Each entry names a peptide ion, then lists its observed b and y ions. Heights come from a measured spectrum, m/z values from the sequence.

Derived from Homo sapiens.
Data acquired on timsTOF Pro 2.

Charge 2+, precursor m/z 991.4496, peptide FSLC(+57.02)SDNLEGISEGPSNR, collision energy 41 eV
	{289.162, 88} y2
	{473.247, 67} y4
	{530.268, 68} y5
	{659.311, 90} y6
	{710.281, 64} b6
	{746.343, 94} y7
	{824.324, 100} b7
	{859.427, 63} y8
	{916.448, 43} y9
	{937.408, 75} b8
	{1045.491, 48} y10
	{1158.575, 44} y11
	{1236.557, 95} b11
	{1474.677, 47} y14

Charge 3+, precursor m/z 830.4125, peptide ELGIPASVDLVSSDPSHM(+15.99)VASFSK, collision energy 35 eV
	{300.155, 58} b3
	{413.239, 100} b4
	{510.292, 55} b5
	{638.351, 37} y6
	{698.314, 37} y13^2
	{861.904, 34} y16^2
	{1038.999, 59} y20^2
	{1106.530, 32} y10
	{1124.052, 67} y22^2

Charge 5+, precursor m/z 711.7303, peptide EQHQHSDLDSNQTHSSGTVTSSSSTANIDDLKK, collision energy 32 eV
	{258.108, 67} b2
	{388.292, 19} y3
	{395.167, 54} b3
	{423.240, 100} y7^2
	{618.346, 67} y5
	{639.830, 46} y12^2
	{660.285, 48} b5
	{683.346, 82} y13^2
	{731.430, 70} y6
	{733.870, 63} y14^2
	{845.473, 42} y7
	{916.510, 39} y8
	{944.894, 93} b17^2
	{949.471, 80} y19^2
	{1017.557, 40} y9
	{1044.952, 66} b19^2
	{1095.476, 89} b20^2
	{1104.589, 57} y10
	{1365.686, 28} y13

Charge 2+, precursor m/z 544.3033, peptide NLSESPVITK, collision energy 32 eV
	{248.160, 39} y2
	{315.166, 66} b3
	{361.245, 49} y3
	{557.366, 43} y5
	{628.294, 38} b6
	{644.398, 65} y6
	{773.440, 35} y7
	{860.472, 100} y8
	{973.556, 35} y9

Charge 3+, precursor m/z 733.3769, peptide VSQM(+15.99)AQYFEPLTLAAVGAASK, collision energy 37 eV
	{305.182, 45} y3
	{376.219, 43} y4
	{433.241, 43} y5
	{462.202, 41} b4
	{532.309, 42} y6
	{533.239, 20} b5
	{549.830, 100} y12^2
	{603.346, 54} y7
	{614.351, 14} y13^2
	{661.297, 24} b6
	{674.383, 76} y8
	{787.467, 40} y9
	{824.361, 51} b7
	{888.515, 23} y10
	{971.429, 39} b8
	{1001.599, 14} y11
	{1098.652, 30} y12
	{1100.472, 32} b9
	{1310.609, 31} b11

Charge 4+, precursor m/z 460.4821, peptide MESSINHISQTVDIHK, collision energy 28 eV
	{261.090, 26} b2
	{284.172, 60} y2
	{348.122, 23} b3
	{397.256, 36} y3
	{435.154, 21} b4
	{500.232, 18} b9^2
	{512.283, 100} y4
	{548.238, 21} b5
	{589.320, 36} y10^2
	{611.351, 14} y5
	{614.785, 27} b11^2
	{646.341, 38} y11^2
	{664.319, 18} b12^2
	{702.883, 47} y12^2
	{712.399, 39} y6
	{746.399, 32} y13^2
	{799.340, 13} b7
	{840.457, 10} y7
	{927.489, 38} y8
	{999.456, 14} b9
	{1040.573, 15} y9